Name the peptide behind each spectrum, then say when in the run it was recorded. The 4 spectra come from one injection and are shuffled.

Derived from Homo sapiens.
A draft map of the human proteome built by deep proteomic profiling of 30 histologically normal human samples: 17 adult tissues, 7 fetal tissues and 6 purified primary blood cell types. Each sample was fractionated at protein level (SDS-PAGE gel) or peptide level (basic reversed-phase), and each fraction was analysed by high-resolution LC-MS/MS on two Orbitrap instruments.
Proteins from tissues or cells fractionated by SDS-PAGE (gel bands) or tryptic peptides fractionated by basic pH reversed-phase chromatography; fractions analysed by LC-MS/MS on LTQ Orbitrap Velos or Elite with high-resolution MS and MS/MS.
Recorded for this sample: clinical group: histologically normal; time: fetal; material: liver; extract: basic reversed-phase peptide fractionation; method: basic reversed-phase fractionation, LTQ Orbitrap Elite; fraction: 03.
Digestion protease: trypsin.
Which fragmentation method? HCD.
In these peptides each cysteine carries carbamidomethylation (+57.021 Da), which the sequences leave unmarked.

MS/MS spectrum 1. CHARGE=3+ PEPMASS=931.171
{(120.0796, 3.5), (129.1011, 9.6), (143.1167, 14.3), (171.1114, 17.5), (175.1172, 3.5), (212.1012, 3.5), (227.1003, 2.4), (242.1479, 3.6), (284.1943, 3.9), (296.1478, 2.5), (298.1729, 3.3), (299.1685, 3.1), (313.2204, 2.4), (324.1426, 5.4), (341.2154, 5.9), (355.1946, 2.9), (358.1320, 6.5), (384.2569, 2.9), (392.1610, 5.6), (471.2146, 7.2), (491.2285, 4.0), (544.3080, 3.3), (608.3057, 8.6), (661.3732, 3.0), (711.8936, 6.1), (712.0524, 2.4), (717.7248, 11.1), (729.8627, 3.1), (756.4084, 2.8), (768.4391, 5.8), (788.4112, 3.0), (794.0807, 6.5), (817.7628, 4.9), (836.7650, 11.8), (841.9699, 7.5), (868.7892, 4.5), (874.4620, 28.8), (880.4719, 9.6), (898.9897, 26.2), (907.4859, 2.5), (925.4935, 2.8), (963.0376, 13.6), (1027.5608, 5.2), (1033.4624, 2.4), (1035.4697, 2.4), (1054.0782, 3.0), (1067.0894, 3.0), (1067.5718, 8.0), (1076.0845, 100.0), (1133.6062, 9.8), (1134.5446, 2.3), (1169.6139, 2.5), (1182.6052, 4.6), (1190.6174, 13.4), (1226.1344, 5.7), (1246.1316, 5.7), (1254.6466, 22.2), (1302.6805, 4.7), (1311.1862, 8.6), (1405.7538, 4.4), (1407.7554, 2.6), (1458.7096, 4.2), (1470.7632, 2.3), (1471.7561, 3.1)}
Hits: {"AVLGANDPEKNFLTTAIRPHGIFGPR": "confident"}
Peaks accounted for:
imm(F)	120.0796
a(2)	143.1167
b(2)	171.1114
y(1)	175.1172
internal-PE	227.1003
internal-LGA	242.1479
b(3)	284.1943
a(4)	313.2204
b(4)	341.2154
internal-PEK	355.1946
internal-GAND	358.1320
y(12)++	661.3732
y(13)++	711.8936
y(14)++	768.4391
y(23)+++	836.7650
y(15)++	841.9699
y(24)+++	874.4620
y(8)	880.4719
y(16)++	898.9897
y(25)+++	907.4859
prec-NH3+++	925.4935
y(17)++	963.0376
y(18)++	1027.5608
y(19)-H2O++	1067.0894
y(19)-NH3++	1067.5718
y(19)++	1076.0845
y(20)++	1133.6062
y(21)++	1190.6174
y(22)++	1226.1344
y(23)-NH3++	1246.1316
y(23)++	1254.6466
y(24)-NH3++	1302.6805
y(24)++	1311.1862
y(13)-NH3	1405.7538
tR = 50.5 min

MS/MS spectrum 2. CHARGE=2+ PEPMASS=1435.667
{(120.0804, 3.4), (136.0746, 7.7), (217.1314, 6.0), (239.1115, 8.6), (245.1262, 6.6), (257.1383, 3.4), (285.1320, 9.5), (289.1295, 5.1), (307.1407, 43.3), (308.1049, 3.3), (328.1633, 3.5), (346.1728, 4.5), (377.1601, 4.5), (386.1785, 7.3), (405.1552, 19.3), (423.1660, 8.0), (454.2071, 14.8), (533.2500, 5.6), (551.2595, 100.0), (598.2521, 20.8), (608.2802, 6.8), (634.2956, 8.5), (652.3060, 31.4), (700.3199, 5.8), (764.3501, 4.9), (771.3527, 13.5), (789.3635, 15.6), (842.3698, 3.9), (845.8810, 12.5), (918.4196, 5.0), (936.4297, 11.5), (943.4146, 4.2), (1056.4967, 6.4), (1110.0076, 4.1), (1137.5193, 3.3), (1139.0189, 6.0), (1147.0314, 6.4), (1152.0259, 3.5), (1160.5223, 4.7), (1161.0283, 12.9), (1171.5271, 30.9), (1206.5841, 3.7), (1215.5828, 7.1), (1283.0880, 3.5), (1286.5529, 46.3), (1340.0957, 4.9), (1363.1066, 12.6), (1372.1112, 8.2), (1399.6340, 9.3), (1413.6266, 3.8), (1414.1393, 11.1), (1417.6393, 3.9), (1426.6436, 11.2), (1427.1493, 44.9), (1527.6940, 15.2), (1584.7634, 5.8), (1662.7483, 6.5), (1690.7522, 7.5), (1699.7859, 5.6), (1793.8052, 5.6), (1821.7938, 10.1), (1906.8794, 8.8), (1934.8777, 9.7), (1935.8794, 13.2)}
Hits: {"[-17.0265]-QAGSDRPFTLDDLQYMIFHTPFCK": "confident"}
Peaks accounted for:
imm(F)	120.0804
imm(Y)	136.0746
internal-PF-CO	217.1314
internal-HT	239.1115
internal-PF	245.1262
internal-FH-CO	257.1383
internal-FH	285.1320
y(2)-H2O	289.1295
y(2)	307.1407
internal-FC	308.1049
internal-PFT-H2O	328.1633
internal-PFT	346.1728
internal-FHT	386.1785
internal-PFC	405.1552
internal-QYM	423.1660
y(3)	454.2071
y(4)-H2O	533.2500
y(4)	551.2595
b(6)	598.2521
y(5)-H2O	634.2956
y(5)	652.3060
b(13)++	700.3199
b(14)++	764.3501
y(6)-H2O	771.3527
y(6)	789.3635
b(8)	842.3698
b(15)++	845.8810
y(7)-H2O	918.4196
y(7)	936.4297
b(9)	943.4146
b(10)	1056.4967
b(19)++	1110.0076
b(20)++	1160.5223
b(20)++ 13C	1161.0283
b(11)	1171.5271
b(12)	1286.5529
b(13)	1399.6340
prec-H2O++	1426.6436
prec-NH3++	1427.1493
b(14)	1527.6940
y(12)	1584.7634
b(15)	1690.7522
y(13)	1699.7859
a(16)	1793.8052
b(16)	1821.7938
a(17)	1906.8794
b(17)	1934.8777
b(17) 13C	1935.8794
tR = 77.0 min

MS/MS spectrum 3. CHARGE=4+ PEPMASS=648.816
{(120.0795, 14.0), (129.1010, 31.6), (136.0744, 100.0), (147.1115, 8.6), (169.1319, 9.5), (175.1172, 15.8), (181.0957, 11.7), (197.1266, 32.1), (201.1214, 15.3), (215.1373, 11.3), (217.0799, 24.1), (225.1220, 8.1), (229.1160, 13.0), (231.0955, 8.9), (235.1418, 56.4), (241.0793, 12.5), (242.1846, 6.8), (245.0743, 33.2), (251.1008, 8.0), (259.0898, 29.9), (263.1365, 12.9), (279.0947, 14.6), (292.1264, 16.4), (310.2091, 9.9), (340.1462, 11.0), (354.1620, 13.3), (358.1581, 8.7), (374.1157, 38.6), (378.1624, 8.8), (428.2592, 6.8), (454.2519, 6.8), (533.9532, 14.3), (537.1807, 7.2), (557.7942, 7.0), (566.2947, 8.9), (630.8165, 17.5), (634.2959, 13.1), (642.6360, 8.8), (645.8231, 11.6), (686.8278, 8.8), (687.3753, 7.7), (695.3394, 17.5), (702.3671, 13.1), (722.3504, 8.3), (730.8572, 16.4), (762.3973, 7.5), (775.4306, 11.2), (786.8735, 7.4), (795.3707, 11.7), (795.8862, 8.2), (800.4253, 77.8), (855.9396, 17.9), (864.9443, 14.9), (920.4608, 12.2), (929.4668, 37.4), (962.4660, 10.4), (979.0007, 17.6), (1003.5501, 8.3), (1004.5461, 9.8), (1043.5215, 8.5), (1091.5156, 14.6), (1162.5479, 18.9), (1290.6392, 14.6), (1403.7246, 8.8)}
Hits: {"VYDEEVEEPVLKAEAEKTEQEK": "confident"}
Peaks accounted for:
y(1)-H2O	129.1010
imm(Y)	136.0744
y(1)	147.1115
internal-PV-CO	169.1319
internal-PV	197.1266
internal-EV-CO	201.1214
internal-DE-CO	217.0799
internal-EV	229.1160
internal-TE	231.0955
a(2)	235.1418
internal-EE-H2O	241.0793
internal-LK	242.1846
internal-DE	245.0743
internal-YD-CO	251.1008
internal-EE	259.0898
b(2)	263.1365
internal-YD	279.0947
internal-PVL	310.2091
internal-EEV-H2O	340.1462
internal-EEV	358.1581
internal-DEE	374.1157
b(3)	378.1624
y(14)+++	533.9532
internal-YDEE	537.1807
y(5)	634.2959
y(11)++	645.8231
y(12)++	702.3671
y(6)	762.3973
y(14)++	800.4253
y(15)-H2O++	855.9396
y(15)++	864.9443
y(16)-H2O++	920.4608
y(16)++	929.4668
y(8)	962.4660
y(17)++	979.0007
y(18)++	1043.5215
y(9)	1091.5156
y(10)	1162.5479
y(11)	1290.6392
y(12)	1403.7246
tR = 40.0 min

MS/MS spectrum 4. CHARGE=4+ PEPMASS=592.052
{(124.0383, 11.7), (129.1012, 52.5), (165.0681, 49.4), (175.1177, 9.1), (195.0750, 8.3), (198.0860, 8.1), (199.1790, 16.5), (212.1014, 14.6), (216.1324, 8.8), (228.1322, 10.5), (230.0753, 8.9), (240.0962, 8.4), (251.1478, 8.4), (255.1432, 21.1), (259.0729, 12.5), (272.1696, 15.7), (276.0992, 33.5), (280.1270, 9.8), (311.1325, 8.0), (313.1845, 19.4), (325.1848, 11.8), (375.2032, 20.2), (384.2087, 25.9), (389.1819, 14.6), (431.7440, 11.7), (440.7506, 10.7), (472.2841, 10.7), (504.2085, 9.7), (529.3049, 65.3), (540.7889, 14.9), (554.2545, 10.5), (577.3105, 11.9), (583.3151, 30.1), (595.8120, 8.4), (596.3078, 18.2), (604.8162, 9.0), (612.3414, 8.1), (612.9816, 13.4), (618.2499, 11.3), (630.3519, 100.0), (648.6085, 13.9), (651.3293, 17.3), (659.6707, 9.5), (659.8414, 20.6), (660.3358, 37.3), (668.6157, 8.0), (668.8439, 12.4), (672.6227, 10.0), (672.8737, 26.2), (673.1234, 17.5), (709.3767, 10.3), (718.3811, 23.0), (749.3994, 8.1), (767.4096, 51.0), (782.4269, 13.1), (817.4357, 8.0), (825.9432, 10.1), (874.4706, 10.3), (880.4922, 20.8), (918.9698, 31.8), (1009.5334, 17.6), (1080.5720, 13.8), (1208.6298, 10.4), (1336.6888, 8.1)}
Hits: {"M[+15.9949]QLDNPSKVQQAELHTGSLPR": "confident"}
Peaks accounted for:
y(1)	175.1177
b(2)-CH4SO	212.1014
internal-SK	216.1324
y(4)-NH3++	228.1322
internal-DN	230.0753
internal-LH	251.1478
y(2)-NH3	255.1432
b(2)-NH3	259.0729
y(2)	272.1696
b(2)	276.0992
internal-PSK	313.1845
b(3)-CH4SO	325.1848
y(7)-H2O++	375.2032
y(7)++	384.2087
b(3)	389.1819
y(8)-H2O++	431.7440
y(8)++	440.7506
y(4)	472.2841
b(4)	504.2085
y(5)	529.3049
y(10)++	540.7889
b(5)-CH4SO	554.2545
y(16)+++	583.3151
y(11)-H2O++	595.8120
y(11)-NH3++	596.3078
y(11)++	604.8162
y(6)-H2O	612.3414
b(5)	618.2499
y(6)	630.3519
y(18)+++	659.6707
y(12)-H2O++	659.8414
y(12)-NH3++	660.3358
y(12)++	668.8439
y(13)-H2O++	709.3767
y(13)++	718.3811
y(7)-H2O	749.3994
y(7)	767.4096
y(14)++	782.4269
y(15)-NH3++	817.4357
y(15)++	825.9432
y(16)++	874.4706
y(8)	880.4922
y(9)	1009.5334
y(10)	1080.5720
y(11)	1208.6298
y(12)	1336.6888
tR = 37.0 min